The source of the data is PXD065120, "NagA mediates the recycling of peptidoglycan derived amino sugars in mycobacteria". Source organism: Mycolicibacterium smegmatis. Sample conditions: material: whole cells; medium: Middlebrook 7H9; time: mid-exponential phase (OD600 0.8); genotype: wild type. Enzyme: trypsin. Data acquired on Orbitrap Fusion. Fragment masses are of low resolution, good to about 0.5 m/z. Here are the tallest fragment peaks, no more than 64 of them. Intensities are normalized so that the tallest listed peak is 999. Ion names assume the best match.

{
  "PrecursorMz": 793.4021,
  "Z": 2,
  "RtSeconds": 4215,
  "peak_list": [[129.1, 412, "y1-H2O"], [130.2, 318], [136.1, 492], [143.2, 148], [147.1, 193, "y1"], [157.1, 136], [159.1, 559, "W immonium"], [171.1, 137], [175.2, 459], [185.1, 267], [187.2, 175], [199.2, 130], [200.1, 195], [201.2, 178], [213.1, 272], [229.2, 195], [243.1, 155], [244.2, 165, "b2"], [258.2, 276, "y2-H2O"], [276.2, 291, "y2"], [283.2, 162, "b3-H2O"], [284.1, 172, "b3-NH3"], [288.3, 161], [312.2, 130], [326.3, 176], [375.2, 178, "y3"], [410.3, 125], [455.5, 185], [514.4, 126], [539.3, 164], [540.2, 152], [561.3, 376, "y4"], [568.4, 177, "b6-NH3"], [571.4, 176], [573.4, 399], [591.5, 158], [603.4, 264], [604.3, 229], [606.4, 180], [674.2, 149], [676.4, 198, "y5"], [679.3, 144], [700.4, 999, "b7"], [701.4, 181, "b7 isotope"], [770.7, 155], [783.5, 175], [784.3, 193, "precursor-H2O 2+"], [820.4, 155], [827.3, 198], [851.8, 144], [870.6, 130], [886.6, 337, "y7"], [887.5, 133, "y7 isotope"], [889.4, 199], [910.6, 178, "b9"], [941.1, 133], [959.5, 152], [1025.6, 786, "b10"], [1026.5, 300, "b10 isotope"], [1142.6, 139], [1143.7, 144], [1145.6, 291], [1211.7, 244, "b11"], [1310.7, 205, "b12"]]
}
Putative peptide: SRGNGIDPLDWVEK
Estimated confidence: 0.99
Modified residues: none; Calculated monoisotopic mass: 1584.7896 Da; Error: +0.0 ppm; Cleavages seen: 7 of 13; Organism: Mycolicibacterium smegmatis